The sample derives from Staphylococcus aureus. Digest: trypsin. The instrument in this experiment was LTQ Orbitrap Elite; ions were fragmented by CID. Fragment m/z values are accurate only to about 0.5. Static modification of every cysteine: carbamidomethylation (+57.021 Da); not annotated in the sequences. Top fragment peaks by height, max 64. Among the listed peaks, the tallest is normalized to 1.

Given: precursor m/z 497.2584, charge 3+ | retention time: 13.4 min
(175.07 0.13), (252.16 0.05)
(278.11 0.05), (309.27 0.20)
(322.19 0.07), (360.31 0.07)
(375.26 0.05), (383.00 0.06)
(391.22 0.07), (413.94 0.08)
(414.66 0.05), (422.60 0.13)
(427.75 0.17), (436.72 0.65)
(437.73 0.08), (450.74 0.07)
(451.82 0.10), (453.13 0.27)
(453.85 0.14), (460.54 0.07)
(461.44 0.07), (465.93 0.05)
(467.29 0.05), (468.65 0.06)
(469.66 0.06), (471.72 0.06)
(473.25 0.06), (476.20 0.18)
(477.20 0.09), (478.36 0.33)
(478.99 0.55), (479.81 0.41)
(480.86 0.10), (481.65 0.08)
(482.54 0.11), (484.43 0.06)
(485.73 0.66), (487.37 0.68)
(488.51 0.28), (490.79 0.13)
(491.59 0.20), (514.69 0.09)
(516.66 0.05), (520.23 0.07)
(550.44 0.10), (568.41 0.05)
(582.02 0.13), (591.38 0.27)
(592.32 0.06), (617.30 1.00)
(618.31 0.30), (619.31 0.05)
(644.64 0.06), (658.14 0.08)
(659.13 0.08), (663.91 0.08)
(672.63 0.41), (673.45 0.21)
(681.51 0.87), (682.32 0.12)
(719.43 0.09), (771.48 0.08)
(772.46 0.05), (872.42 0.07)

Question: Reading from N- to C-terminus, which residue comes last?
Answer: Arginine, symbol R.

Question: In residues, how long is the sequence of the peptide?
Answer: 13 residues.

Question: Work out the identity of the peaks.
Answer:
m/z 175.07: y1
m/z 375.26: y3
m/z 591.38: y5
m/z 719.43: y6
m/z 360.31: y6^2+
m/z 453.13: y8^2+
m/z 582.02: y10^2+
m/z 617.30: y11^2+
m/z 681.51: y12^2+
m/z 771.48: b7
m/z 568.41: b5-NH3
m/z 672.63: b6 or y12-H2O^2+
m/z 491.59: precursor-H2O^3+
m/z 592.32: y5 13C
m/z 772.46: b7 13C

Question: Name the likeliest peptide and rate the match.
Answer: KQAQESVKSEAER - firm, 99%

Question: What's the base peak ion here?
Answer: m/z 617.30: y11^2+, the last 11 residues (AQESVKSEAER), charge 2+.

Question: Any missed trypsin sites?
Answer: missed=2; after K1 and K8.

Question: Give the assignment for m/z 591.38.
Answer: mz=591.38; ion=y5; description=the last 5 residues (SEAER), charge 1+

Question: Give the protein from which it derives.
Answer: Small ribosomal subunit protein uS2 (rpsB, P66543), residues 74 to 86.